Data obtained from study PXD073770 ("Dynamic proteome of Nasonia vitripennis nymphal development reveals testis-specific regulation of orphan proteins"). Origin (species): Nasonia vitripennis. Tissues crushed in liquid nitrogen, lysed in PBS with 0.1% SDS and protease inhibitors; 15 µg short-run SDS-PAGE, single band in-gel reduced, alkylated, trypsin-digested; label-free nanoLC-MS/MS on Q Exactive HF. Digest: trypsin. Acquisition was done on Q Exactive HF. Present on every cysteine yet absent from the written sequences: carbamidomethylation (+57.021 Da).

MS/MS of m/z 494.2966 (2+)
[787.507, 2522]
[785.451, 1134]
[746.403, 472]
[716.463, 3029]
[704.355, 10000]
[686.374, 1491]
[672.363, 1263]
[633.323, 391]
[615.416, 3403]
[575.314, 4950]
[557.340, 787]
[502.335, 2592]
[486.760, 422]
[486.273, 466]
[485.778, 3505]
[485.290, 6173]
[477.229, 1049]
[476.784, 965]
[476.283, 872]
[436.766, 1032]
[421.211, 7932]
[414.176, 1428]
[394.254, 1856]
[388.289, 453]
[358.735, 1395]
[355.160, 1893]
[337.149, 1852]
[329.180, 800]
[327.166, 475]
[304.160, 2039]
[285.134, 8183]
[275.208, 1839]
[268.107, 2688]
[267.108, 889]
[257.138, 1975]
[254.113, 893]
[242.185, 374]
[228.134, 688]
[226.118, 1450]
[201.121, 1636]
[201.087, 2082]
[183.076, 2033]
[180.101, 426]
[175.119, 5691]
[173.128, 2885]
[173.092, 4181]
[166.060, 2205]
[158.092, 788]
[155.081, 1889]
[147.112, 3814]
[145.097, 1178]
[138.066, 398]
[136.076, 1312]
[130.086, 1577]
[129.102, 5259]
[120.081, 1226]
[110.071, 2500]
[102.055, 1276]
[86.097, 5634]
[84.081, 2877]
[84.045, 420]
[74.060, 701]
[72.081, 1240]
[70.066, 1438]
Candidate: EAATLNLKK
Certainty: firm
Modified residues: none
Calculated monoisotopic mass: 986.5760 Da
Error: +2.6 ppm
Matched intensity: 43%
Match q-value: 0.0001
Protein: Protein phosphatase PP2A regulatory subunit A (100117468, A0A7M7T7M8)
Position in protein: 462-470
Taxon: Nasonia vitripennis
Observed mass: 986.579 Da
Stretches of unproven order: E1-A2
Ion assignments: immonium T at 74.060; immonium E-H2O at 84.045; immonium K-NH3 at 84.081; immonium L/I at 86.097; a1 at 102.055; y1-H2O at 129.102; y1-NH3 at 130.086; y1 at 147.112; a2 at 173.092; b2-H2O at 183.076; b2 at 201.087; b3-H2O at 254.113; y2 at 275.208; TLN internal at 329.180; b4-H2O at 355.160; y6++ at 358.735; y3 at 388.289; y7++ at 394.254; precursor-H2O++ at 485.290; precursor-NH3++ at 485.778; y4 at 502.335; y5 at 615.416; y6 at 716.463; y7 at 787.507